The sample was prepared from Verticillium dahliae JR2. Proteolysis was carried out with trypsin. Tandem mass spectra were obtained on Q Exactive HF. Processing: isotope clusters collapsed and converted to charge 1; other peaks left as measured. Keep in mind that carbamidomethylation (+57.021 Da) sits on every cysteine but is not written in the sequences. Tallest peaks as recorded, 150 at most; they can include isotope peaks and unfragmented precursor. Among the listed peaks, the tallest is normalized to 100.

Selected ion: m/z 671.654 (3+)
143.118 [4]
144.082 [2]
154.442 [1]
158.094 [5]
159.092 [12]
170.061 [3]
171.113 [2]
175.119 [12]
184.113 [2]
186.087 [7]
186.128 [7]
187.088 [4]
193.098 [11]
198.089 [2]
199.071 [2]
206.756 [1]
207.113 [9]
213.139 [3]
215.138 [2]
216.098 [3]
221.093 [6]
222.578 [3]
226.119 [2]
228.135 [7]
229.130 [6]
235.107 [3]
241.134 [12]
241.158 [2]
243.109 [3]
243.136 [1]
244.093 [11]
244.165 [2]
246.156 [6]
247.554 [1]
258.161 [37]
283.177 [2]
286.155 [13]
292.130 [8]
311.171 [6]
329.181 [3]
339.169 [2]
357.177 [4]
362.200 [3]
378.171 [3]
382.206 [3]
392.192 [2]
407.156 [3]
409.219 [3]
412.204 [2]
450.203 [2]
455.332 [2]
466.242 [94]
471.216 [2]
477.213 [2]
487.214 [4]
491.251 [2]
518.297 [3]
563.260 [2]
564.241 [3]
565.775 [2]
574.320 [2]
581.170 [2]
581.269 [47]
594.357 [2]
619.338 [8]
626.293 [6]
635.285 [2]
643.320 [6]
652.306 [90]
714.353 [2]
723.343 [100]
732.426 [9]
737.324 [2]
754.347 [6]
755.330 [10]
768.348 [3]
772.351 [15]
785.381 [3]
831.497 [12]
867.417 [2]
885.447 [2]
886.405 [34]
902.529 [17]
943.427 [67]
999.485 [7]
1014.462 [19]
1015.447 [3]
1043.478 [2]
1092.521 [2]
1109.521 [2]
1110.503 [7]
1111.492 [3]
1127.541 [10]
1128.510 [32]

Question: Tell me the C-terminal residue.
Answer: Arginine, i.e. R.

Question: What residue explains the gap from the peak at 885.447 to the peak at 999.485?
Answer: They sit 114.038 apart, and that matches asparagine (N) (residue mass 114.043).

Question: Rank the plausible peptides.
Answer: WVGSVNELNAGYAADGYAR (secure, 99%)

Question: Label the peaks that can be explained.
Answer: y1 +R = 175.119, y2 +A = 246.156, y3 +Y = 409.219, y4 +G = 466.242, y5 +D = 581.269, y6 +A = 652.306, y7 +A = 723.343, y8 +Y = 886.405, y9 +G = 943.427, y10 +A = 1014.462, y11 +N = 1128.510, b2 +WV = 286.155, b6 = 643.320, b8 +EL = 885.447, b9 +N = 999.485, b11 +AG = 1127.541, y1-NH3 = 158.094, y2-NH3 = 229.130, y3-NH3 = 392.192, y5-H2O = 563.260, y5-NH3 = 564.241, y6-NH3 = 635.285, b6-NH3 = 626.293, b7-H2O = 754.347, b7-NH3 = 755.330, a2 = 258.161, internal NA = 186.087, internal GY-CO = 193.098, internal YA-CO = 207.113, internal EL-CO = 215.138, internal NE-CO = 216.098, internal GY = 221.093, internal LN = 228.135, internal YA = 235.107, internal NAG = 243.109, internal EL = 243.136, internal NE = 244.093, internal AGY = 292.130, internal NEL-H2O = 339.169, internal NEL = 357.177, internal ADGY = 407.156, internal NELN = 471.216, immonium W = 159.092

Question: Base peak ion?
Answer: m/z 723.343 is y7: the last 7 residues (AADGYAR), charge 1+.

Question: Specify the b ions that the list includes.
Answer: b2, b6, b8, b9 and b11.

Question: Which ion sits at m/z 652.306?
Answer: You are looking at y6 at m/z 652.306, which corresponds to the last 6 residues (ADGYAR), charge 1+.

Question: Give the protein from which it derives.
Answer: Pyruvate decarboxylase (BJF96_g10023, A0A2J8D0J1), residues 53 to 71.